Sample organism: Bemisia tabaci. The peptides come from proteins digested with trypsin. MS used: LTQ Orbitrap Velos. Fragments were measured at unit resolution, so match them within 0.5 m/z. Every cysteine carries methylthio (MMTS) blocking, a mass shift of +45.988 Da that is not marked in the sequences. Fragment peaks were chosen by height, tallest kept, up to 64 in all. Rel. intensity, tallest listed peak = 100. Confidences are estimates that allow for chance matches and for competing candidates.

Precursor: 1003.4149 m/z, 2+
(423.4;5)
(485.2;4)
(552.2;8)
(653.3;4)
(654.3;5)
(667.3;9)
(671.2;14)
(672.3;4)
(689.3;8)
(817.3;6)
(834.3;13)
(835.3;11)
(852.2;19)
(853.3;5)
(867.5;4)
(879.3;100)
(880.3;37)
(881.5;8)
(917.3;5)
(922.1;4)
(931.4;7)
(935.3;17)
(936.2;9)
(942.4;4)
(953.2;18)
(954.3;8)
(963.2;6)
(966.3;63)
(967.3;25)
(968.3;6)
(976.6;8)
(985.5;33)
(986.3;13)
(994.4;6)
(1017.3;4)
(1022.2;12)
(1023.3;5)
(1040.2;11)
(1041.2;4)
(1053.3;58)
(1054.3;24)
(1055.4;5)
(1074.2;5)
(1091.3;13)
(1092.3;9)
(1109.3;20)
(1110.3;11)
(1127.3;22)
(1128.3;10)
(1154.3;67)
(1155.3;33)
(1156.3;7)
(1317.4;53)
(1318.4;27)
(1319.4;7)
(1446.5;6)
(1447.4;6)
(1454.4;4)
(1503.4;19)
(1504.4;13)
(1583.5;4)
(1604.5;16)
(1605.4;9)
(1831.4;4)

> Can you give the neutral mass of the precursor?
Computed: 2004.815 Da. Method: (m/z − 1.00728) × 2.

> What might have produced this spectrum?
SGQETGEYTSSPDDETFR
Est. probability: 99%
Next best: -

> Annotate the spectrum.
552.2 → y4
667.3 → y5
879.3 → y7
966.3 → y8
1053.3 → y9
1154.3 → y10
1317.4 → y11
1446.5 → y12
1503.4 → y13
1604.5 → y14
867.5 → y15 2+
931.4 → y16 2+
689.3 → b7
852.2 → b8
953.2 → b9
1040.2 → b10
1127.3 → b11
1454.4 → b14
1583.5 → b15
485.2 → b5-H2O
671.2 → b7-H2O
834.3 → b8-H2O
935.3 → b9-H2O
1022.2 → b10-H2O
1109.3 → b11-H2O
994.4 → precursor-H2O 2+
672.3 → b7-H2O iso1
853.3 → b8 iso1
880.3 → y7 iso1
954.3 → b9 iso1
967.3 → y8 iso1
1041.2 → b10 iso1
1054.3 → y9 iso1
1128.3 → b11 iso1
1155.3 → y10 iso1
1318.4 → y11 iso1
1447.4 → y12 iso1
1504.4 → y13 iso1
1605.4 → y14 iso1